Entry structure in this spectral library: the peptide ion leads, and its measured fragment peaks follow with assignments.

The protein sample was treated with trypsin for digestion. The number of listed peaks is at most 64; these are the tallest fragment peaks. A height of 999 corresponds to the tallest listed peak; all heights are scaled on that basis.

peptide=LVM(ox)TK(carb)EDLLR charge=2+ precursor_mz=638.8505
120.081	75	?
127.086	71	?
129.102	116	?
136.076	151	?
147.113	37	?
158.092	52	y1-NH3
166.086	126	?
175.119	422	y1
183.113	44	?
185.165	999	a2
201.123	53	?
213.160	429	b2
215.139	118	?
221.095	68	internal M(ox)T-CO
228.135	59	?
232.140	99	?
243.133	77	?
244.214	39	?
247.112	71	internal VM(ox)
249.090	79	internal M(ox)T
251.069	68	?
288.204	87	y2
296.197	53	b3-CH4SO
360.195	77	b3
401.287	263	y3
428.748	42	?
441.740	37	?
461.246	37	b4
479.271	112	?
492.261	55	?
502.264	64	?
511.272	224	?
515.257	119	?
516.316	223	y4
524.266	81	y8-NH3++
528.806	87	?
542.291	39	?
550.832	52	?
560.802	84	?
585.347	117	?
588.313	54	?
617.347	47	?
617.849	56	?
627.349	56	y5-H2O
645.356	400	y5
773.449	174	?
799.432	208	y6-NH3
806.354	54	?
816.460	50	y6
842.451	49	?
874.499	359	?
900.477	307	y7-NH3
910.457	43	?
917.500	132	y7
919.436	59	?
939.518	43	?
957.533	344	?
983.516	268	?
1000.546	89	y8-CH4SO
1021.529	139	?
1034.464	56	?
1047.512	117	y8-NH3
1064.549	38	y8
1065.547	41	y8 13C
Match confidence: highly likely

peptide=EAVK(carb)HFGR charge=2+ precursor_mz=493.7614
120.080	27	imm F
127.086	199	?
129.102	387	?
136.075	54	?
143.117	54	internal AV-CO
155.081	145	?
158.092	57	y1-NH3
171.112	25	internal AV
172.106	21	?
173.092	318	a2
175.118	263	y1
183.076	156	b2-H2O
201.086	395	b2
215.113	34	y2-NH3
219.111	25	?
228.170	48	?
231.123	63	?
232.140	269	y2
254.149	103	?
257.137	28	internal HF-CO
257.162	23	?
258.637	432	y4++
264.145	28	?
282.144	70	b3-H2O
285.134	87	internal HF
292.140	69	?
300.155	42	b3
314.169	23	?
317.181	20	?
322.684	101	?
335.674	177	y5-NH3++
342.642	23	?
344.188	44	y5++
362.181	39	y3-NH3
372.218	76	?
379.208	621	y3
385.207	101	y6-NH3++
391.207	24	?
393.720	31	y6++
407.736	66	?
420.726	65	y7-NH3++
456.234	32	internal K(carb)HF
463.251	210	?
471.796	25	?
472.203	32	?
472.259	82	?
476.241	251	?
481.229	47	?
484.785	21	?
485.241	30	?
499.240	58	y4-NH3
516.266	999	y4
529.286	44	?
530.809	52	?
545.280	43	?
547.298	22	?
573.275	38	?
627.339	21	?
644.360	290	?
670.339	271	y5-NH3
687.366	117	y5
743.428	115	?
769.407	107	y6-NH3
786.436	58	y6
Match confidence: highly likely